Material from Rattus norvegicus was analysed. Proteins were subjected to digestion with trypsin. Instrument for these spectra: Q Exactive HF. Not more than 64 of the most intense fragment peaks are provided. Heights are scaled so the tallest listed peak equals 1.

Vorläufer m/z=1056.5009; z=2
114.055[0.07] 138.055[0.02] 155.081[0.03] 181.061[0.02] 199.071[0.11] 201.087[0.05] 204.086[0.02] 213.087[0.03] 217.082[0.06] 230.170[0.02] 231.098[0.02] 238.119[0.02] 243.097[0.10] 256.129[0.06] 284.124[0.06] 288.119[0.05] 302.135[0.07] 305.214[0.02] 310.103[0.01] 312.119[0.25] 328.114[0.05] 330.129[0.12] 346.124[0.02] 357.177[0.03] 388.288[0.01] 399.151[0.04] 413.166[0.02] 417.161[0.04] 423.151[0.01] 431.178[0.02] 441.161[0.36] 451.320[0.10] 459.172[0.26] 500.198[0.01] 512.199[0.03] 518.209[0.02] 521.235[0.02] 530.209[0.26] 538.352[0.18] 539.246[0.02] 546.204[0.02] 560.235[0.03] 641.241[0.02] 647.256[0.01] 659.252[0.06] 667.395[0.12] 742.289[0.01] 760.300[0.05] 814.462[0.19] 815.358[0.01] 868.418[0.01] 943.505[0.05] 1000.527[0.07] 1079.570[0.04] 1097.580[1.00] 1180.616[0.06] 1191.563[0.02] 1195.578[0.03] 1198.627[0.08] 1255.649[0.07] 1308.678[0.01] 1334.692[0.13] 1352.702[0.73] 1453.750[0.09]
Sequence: (+42.01)-AESEAETPGTPGEFESK(+304.21)
P(correct): 99%
Chemical formula: C84[13C]7H139N19[15N]2O36
Calculated mass: 2110.9867 Da
Explained intensity: 94%
Cleavages seen: 16 of 16
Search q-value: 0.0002
Source protein: Sulfotransferase 4A1 (Sult4a1, P63047)
Position in protein: 2-18
Species: Rattus norvegicus
Precursor neutral mass: 2110.987 Da
Order not shown by the fragments: none
Annotation: 451.320 y1; 538.352 y2; 667.395 y3; 814.462 y4; 943.505 y5; 1000.527 y6; 1097.580 y7; 1198.627 y8; 1255.649 y9; 1352.702 y10; 1453.750 y11; 114.055 b1; 243.097 b2; 330.129 b3; 459.172 b4; 530.209 b5; 659.252 b6; 760.300 b7; 1079.570 y7-18; 1180.616 y8-18; 1334.692 y10-18; 312.119 b3-18; 441.161 b4-18; 512.199 b5-18; 641.241 b6-18; 742.289 b7-18; 302.135 a3; 431.178 a4; 155.081 int. PG; 199.071 int. ES-18; 201.087 int. EA; 213.087 int. ET-18; 217.082 int. ES; 231.098 int. ET; 238.119 int. TPG-18; 256.129 int. TPG; 284.124 int. PGE; 288.119 int. SEA; 328.114 int. ESE-18; 346.124 int. ESE; 357.177 int. TPGT; 417.161 int. ESEA; 539.246 int. PGTPGE; 560.235 int. PGEFE; 305.214 whole tag